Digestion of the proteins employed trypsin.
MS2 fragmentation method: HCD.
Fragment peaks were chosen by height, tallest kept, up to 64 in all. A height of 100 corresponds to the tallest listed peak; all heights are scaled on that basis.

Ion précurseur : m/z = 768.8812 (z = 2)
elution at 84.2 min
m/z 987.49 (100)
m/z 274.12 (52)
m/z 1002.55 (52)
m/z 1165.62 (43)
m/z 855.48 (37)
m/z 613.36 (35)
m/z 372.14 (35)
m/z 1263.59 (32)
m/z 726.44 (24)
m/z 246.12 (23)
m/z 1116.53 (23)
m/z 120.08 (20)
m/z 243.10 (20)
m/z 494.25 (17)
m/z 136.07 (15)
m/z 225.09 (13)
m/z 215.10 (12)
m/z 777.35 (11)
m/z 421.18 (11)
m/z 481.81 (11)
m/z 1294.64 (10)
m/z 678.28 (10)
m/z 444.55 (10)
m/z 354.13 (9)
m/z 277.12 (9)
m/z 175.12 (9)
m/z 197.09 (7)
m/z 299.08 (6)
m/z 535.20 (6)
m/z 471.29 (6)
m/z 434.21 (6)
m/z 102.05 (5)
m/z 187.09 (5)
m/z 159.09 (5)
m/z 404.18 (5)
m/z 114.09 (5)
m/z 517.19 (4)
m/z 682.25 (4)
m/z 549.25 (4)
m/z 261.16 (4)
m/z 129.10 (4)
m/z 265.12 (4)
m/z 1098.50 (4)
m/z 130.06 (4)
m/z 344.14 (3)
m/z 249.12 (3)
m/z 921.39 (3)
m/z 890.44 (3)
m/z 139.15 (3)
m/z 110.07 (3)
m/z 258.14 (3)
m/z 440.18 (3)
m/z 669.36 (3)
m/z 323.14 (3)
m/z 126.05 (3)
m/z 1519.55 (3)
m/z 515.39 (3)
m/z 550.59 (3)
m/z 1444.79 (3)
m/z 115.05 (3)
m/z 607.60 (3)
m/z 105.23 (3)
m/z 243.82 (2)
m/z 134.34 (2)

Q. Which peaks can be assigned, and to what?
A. [(175.12, "y1 +R"), (613.36, "y5"), (726.44, "y6 +L"), (855.48, "y7 +E"), (1002.55, "y8 +F"), (1165.62, "y9 +Y"), (243.10, "b2 +[Acetyl]-EA"), (372.14, "b3 +E"), (535.20, "b4 +Y"), (225.09, "b2-H2O"), (354.13, "b3-H2O"), (517.19, "b4-H2O"), (215.10, "a2"), (344.14, "a3"), (249.12, "int(FE-CO)"), (277.12, "int(FE)"), (440.18, "int(EYF)"), (102.05, "Imm-E"), (120.08, "Imm-F"), (136.07, "Imm-Y")]

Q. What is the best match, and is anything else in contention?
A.
- [Acetyl]-EAEYFELPELVR (prob. 0.99)

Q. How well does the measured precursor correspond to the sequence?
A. Calculation gives m/z 768.8827, hence an error of -1.9 ppm.

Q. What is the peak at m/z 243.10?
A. mz=243.10; ion=b2; description=the first 2 residues (EA), charge 1+

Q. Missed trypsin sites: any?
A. None were missed.